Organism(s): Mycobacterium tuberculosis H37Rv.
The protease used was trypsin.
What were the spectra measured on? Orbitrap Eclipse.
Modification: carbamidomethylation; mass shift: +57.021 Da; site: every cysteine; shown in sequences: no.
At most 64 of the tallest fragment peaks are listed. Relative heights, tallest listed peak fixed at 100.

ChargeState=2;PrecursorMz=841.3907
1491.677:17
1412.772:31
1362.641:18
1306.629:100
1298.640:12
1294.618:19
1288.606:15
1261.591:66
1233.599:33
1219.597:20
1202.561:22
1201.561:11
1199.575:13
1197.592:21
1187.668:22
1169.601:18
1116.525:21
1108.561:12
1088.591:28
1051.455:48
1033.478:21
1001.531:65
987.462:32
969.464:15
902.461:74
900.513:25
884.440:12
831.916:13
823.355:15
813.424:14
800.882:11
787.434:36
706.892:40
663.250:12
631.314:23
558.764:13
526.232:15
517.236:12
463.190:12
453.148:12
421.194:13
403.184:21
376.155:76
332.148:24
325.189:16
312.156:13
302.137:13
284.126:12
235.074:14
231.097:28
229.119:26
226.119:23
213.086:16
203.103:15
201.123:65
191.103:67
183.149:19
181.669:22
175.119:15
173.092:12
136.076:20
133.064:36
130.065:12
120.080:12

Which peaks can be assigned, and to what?
191.103 -> y2 +TA | 421.194 -> y4 +TE | 787.434 -> y7 +RPI | 902.461 -> y8 +D | 1001.531 -> y9 +V | 1219.597 -> y10 +W[Dioxidation] | 1306.629 -> y11 +S | 229.119 -> b2 +DL | 376.155 -> b3 +M[Oxidation] | 463.190 -> b4 +S | 1051.455 -> b8 | 526.232 -> b8^2 | 1261.591 -> b10 +PI | 1362.641 -> b11 +T | 1491.677 -> b12 +E | 173.092 -> y2-H2O | 302.137 -> y3-H2O | 403.184 -> y4-H2O | 1202.561 -> y10-NH3 | 312.156 -> b3-CH4SO | 663.250 -> b5-H2O | 987.462 -> b8-CH4SO | 1197.592 -> b10-CH4SO | 1298.640 -> b11-CH4SO | 201.123 -> a2 | 1233.599 -> a10 | 203.103 -> internal TE-CO | 213.086 -> internal TE-H2O | 231.097 -> internal TE | 235.074 -> internal M[Oxidation]S | 332.148 -> internal TET | 453.148 -> internal M[Oxidation]SW[Dioxidation]

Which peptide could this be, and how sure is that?
DLM[Oxidation]SW[Dioxidation]VDRPITETA, fairly high, 90%

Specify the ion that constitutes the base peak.
That's y11 at m/z 1306.629, in other words the last 11 residues (SWVDRPITETA), charge 1+.

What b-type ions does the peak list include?
b2, b3, b4, b8, b10, b11 and b12.

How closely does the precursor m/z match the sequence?
The m/z calculates to 841.3905, so the error is +0.2 ppm.

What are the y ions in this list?
y2, y4, y7, y8, y9, y10 and y11.